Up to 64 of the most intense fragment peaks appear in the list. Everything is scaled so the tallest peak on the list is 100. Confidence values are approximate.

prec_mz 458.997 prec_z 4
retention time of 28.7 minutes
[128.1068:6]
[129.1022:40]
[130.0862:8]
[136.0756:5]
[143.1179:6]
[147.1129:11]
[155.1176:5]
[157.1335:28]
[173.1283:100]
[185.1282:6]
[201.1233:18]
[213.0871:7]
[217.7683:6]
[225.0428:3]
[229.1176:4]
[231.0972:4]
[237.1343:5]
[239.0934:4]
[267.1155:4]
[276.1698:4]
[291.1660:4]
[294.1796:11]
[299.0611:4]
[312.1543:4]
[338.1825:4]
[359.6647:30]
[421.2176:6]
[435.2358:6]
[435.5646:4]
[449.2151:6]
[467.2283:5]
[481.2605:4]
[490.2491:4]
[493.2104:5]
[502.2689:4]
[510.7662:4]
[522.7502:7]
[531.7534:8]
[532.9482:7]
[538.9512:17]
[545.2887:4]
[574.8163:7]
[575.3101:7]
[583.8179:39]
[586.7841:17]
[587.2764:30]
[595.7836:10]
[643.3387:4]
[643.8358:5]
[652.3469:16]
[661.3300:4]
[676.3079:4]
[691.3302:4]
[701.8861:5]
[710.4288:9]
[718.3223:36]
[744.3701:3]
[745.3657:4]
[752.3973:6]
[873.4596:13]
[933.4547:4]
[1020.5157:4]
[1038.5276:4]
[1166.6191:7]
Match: TVETVHPVRDNYKFK
ID confidence: confident, 99%
Mods: none
Monoisotopic mass: 1831.9581 Da
Backbone bonds with an ion: 7 of 14
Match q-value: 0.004
Species: Mus musculus
Fragment ions: 173.1283: a2, 129.1022: y1-H2O, 583.8179: y9^2+, 201.1233: b2, 652.3469: y10^2+, 294.1796: y2, 147.1129: y1, 130.0862: y1-NH3, 1166.6191: y9, 574.8163: y9-H2O^2+, 575.3101: y9-NH3^2+, 752.3973: y12^2+, 435.2358: y10^3+, 643.8358: y10-NH3^2+, 701.8861: y11^2+, 136.0756: Y immonium, 312.1543: b3-H2O, 745.3657: int PVRDNY, 338.1825: int TVH, 643.3387: y10-H2O^2+, 276.1698: y2-H2O

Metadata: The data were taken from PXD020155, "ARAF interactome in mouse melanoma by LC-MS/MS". Organism of origin: Mus musculus. Sample conditions: strain: NRAS-mutated mouse melanoma cells; material: cultured melanoma cells; medium: HAM F-12 with 10% fetal bovine serum; extract: anti-ARAF immunoprecipitation, on-bead tryptic digest. Peptides were produced with trypsin as the protease. Instrument used: Q Exactive HF-X. Fragmentation used: HCD.